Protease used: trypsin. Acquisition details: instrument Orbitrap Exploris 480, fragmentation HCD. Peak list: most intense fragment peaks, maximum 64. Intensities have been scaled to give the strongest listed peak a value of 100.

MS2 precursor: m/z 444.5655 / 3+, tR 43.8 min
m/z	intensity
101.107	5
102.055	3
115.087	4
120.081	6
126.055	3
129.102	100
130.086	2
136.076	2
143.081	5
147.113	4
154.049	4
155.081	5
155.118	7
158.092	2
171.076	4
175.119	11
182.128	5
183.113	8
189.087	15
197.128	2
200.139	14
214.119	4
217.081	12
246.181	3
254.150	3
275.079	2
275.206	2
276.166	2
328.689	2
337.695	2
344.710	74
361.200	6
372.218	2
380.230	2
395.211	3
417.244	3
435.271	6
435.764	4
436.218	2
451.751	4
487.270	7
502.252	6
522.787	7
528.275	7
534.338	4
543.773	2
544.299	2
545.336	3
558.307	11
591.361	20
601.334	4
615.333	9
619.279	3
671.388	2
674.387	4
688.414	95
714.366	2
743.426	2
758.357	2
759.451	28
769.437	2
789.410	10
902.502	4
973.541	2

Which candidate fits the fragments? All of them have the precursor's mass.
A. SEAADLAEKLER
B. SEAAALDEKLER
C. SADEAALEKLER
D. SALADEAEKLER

B. b and y ions with a match: 10 for A, 14 for B, 5 for C and 5 for D.

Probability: 99%
Peaks accounted for: a_2 at 189.087 | b_2 at 217.081 | y_10++ at 558.307 | y_1 at 175.119 | y_6 at 789.410 | y_8++ at 487.270 | y_9++ at 522.787 | imm K at 101.107 | y_7++ at 451.751 | y_5 at 674.387 | y_7 at 902.502 | y_6++ at 395.211 | y_4 at 545.336 | imm E at 102.055 | y_3 at 417.244 | y_5++ at 337.695 | y_8 at 973.541 | y_1-NH3 at 158.092 | y_5-H2O++ at 328.689
Probable second peptide in the scan: KAPGVIFR (2+), giving b_2 at 200.139 | y_3 at 435.271 | y_4 at 534.338 | y_5 at 591.361 | y_6 at 688.414 | y_7 at 759.451